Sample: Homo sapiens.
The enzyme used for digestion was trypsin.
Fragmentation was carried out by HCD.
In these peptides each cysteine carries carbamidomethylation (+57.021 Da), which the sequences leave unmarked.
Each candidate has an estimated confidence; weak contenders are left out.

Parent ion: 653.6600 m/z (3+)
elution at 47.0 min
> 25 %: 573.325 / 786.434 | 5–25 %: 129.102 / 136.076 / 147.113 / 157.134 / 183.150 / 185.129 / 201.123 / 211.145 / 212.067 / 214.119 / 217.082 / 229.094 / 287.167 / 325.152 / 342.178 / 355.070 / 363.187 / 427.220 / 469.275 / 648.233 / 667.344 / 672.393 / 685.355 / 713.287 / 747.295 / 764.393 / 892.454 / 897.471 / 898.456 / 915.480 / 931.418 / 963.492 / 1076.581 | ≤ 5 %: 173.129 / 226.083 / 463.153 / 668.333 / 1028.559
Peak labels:
* 147.113 = y1
* 363.187 = y3
* 573.325 = y5
* 287.167 = y5^2+
* 672.393 = y6
* 786.434 = y7
* 915.480 = y8
* 1028.559 = y9
* 185.129 = b2
* 469.275 = b5
* 685.355 = b7
* 931.418 = b9
* 129.102 = y1-H2O
* 897.471 = y8-H2O
* 898.456 = y8-NH3
* 667.344 = b7-H2O
* 668.333 = b7-NH3
* 157.134 = a2
* 173.129 = int LS-CO
* 183.150 = int PL-CO
* 201.123 = int LS
* 211.145 = int PL
* 214.119 = int VN
* 217.082 = int SE
* 427.220 = int PLSE
* 463.153 = int SEMD
Leading candidate: AIVNASEMDIQ[Deamidated]NVPLSEK (confidence 0.85); alternatively AIVNASEMDIQN[Deamidated]VPLSEK (confidence 0.05)
Same sequence; the site is what is uncertain.
Elemental formula: C83H139N21O31S
Monoisotopic mass: 1957.9667 Da
Error: -4.3 ppm
Bond coverage: 10 of 17
Protein's organism: Homo sapiens
Observed mass: 1957.958 Da
Residues whose order the peaks leave open: A1-I2, V3-A5, S6-E7, M8-D9, P14-L15, S16-E17